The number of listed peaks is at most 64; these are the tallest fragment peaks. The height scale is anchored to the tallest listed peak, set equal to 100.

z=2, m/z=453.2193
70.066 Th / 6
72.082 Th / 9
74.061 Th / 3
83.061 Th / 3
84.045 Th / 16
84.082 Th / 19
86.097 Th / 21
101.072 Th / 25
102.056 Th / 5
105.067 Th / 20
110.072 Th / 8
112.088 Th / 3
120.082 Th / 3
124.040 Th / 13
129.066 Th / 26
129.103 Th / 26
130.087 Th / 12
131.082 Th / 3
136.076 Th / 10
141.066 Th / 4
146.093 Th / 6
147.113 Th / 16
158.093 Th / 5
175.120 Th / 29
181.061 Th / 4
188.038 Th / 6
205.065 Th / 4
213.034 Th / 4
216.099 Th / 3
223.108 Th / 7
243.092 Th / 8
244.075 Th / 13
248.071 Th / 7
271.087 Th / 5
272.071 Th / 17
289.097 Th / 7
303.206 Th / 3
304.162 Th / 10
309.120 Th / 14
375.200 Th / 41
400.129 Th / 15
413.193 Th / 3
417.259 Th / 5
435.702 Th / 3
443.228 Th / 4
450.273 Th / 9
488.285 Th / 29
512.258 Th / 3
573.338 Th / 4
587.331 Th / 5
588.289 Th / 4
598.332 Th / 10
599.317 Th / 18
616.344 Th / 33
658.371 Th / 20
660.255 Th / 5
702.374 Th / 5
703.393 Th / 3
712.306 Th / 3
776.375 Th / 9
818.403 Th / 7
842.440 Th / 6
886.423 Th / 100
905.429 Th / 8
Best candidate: SC[Carbamidomethyl]AHFGVK - 0.90
Formula: C39H60N12O11S
Calculated mass: 904.4225 Da
Cleavages seen: 7 of 7
Precursor neutral mass: 904.424 Da
Explained peaks: {"147.11": "y1 +K", "303.21": "y3 +GV", "450.27": "y4 +F", "587.33": "y5 +H", "658.37": "y6 +A", "818.40": "y7 +C[Carbamidomethyl]", "248.07": "b2 +SC[Carbamidomethyl]", "660.26": "b6", "129.10": "y1-H2O", "130.09": "y1-NH3", "905.43": "precursor", "72.08": "immonium V", "84.08": "immonium K-NH3", "110.07": "immonium H", "120.08": "immonium F"}
Likely interfering peptide: QC[Carbamidomethyl]QLAER, charge 2, m/z 452.72; its peaks: y1 175.12, b2 289.10, y2 304.16, y3 375.20, y4 488.29, y5 616.34, y6 776.38

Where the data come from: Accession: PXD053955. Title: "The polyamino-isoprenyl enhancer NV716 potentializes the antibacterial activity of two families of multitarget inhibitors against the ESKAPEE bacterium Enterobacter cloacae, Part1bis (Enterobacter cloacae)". This sample is of Enterobacter cloacae origin. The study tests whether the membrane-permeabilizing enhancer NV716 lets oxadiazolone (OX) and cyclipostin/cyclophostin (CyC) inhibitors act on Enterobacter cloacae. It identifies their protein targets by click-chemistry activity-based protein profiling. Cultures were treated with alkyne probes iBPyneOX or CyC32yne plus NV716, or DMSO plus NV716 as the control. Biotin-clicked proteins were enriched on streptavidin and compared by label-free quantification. Sample conditions: strain: ATCC 23355; material: cell lysate; extract: streptavidin enrichment of click-labelled proteins. Enzymatic digestion was performed using trypsin. Measured on Q Exactive Plus. Fragment m/z values are singly charged equivalents where a charge could be assigned, and as recorded otherwise.